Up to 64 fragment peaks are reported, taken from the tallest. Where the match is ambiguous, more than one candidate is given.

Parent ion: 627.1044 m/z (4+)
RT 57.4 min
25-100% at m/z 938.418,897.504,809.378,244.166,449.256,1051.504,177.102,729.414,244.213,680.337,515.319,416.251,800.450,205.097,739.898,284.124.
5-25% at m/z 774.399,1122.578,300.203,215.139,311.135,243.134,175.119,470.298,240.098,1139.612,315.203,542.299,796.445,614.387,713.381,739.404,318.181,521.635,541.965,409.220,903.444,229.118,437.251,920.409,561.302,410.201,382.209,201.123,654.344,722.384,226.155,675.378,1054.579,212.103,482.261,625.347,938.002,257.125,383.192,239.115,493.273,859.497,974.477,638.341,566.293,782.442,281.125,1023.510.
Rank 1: QQAVKPSTEAVKVEIPADVVTAPK (fairly high, 90%)
Intensity explained: 55%
Bond coverage: 11 of 23
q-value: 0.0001
Measured neutral mass: 2504.388 Da
Fragment annotation: y2 (244.17), y3 (315.20), y4 (416.25), y5 (515.32), y6 (614.39), y7 (729.41), y8 (800.45), y9 (897.50), y9^2 (449.26), b2 (257.13), b7 (739.40), b11 (1139.61), y2-H2O (226.16), y8-H2O (782.44), b2-H2O (239.12), b2-NH3 (240.10), b3-NH3 (311.14), b4-H2O (409.22), b4-NH3 (410.20), b6-NH3^2 (318.18), b7-NH3 (722.38), b10-NH3 (1023.51), b11-NH3 (1122.58), b11-H2O^2 (561.30), b12-H2O^2 (625.35), b13-NH3^2 (675.38), b14-NH3^2 (739.90), b15-NH3^2 (796.45), b18-NH3^2 (938.00), internal-VT (201.12), internal-EI-CO (215.14), internal-VE (229.12), internal-EI (243.13), internal-PAD (284.12), internal-PADV (383.19), internal-KVEI (470.30), internal-PADVV (482.26)

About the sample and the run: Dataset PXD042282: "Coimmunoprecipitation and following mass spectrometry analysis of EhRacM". Taxonomy: Entamoeba histolytica HM-1:IMSS. Experimental condition: strain: HM-1:IMSS; material: trophozoites; genotype: HA-EhRacM overexpression; treatment: DSP crosslinking; medium: BIS medium; extract: anti-HA co-immunoprecipitation eluate. The digest was prepared with trypsin. Analysis was carried out on Orbitrap Fusion Lumos.